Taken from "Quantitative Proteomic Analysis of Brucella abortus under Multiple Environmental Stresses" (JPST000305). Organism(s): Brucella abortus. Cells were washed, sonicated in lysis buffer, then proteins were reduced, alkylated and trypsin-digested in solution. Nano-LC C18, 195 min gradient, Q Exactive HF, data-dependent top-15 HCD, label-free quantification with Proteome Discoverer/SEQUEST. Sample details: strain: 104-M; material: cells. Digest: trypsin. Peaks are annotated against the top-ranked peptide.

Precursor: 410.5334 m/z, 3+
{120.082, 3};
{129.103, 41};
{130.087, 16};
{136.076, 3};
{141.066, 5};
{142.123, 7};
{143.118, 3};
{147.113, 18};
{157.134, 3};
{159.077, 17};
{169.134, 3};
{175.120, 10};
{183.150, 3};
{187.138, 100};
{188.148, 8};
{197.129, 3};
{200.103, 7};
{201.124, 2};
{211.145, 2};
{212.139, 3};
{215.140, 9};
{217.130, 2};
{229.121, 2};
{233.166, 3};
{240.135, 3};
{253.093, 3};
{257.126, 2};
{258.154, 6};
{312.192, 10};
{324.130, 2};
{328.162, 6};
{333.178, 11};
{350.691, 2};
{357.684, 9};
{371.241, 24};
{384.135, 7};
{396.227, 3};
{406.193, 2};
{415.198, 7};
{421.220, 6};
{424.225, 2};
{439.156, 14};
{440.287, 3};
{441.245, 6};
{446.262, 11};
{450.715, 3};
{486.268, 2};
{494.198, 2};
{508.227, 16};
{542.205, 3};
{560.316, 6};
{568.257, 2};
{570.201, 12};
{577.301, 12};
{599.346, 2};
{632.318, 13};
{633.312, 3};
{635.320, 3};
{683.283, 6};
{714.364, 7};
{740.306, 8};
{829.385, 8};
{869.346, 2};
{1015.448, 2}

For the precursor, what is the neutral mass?
Neutral mass = 3 × (m/z − 1.00728) = 1228.578 Da.

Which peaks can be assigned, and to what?
129.103 y1-H2O, 130.087 y1-NH3, 147.113 y1, 197.129 b2-H2O, 215.140 b2, 324.130 int(ADH), 333.178 y3, 357.684 y6++, 384.135 int(DHM), 406.193 y7-H2O++, 415.198 y7++, 439.156 int(DADH), 446.262 y4, 450.715 y8++, 508.227 y9++, 577.301 y5, 714.364 y6, 829.385 y7, 1015.448 y9

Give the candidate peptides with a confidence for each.
TIDADHMLGEK
Reliability: secure
Competing matches: none in contention

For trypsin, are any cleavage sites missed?
Zero.

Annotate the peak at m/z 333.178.
The ion y3 accounts for m/z 333.178: the last 3 residues (GEK), charge 1+.

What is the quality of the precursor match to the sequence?
Calculated m/z 410.5325 implies an error of +2.1 ppm.